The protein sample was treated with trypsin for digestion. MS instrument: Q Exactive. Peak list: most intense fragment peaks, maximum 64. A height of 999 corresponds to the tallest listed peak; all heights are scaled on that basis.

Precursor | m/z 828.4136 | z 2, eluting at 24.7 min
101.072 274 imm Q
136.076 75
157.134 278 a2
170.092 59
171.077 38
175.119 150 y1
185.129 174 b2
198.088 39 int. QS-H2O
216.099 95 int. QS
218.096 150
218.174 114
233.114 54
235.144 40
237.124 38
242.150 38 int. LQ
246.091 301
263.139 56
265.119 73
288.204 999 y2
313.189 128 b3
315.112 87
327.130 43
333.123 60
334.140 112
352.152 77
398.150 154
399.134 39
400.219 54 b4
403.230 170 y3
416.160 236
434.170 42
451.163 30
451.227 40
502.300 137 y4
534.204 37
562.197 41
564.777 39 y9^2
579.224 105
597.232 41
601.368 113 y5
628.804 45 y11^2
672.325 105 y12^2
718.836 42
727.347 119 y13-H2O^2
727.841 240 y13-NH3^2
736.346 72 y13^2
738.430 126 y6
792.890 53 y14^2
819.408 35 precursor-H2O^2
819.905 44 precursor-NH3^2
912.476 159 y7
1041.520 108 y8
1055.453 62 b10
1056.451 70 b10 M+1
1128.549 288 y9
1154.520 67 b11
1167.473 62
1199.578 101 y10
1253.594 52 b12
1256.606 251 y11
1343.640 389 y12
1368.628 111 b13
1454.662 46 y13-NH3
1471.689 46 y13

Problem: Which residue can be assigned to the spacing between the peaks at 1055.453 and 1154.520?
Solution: Between the peaks lies a gap of 99.067, matching valine (V), for which the residue mass is 99.068.

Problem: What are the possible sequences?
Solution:
1. ALQSGASEC[+71.0371]HVVDLR, probability 0.99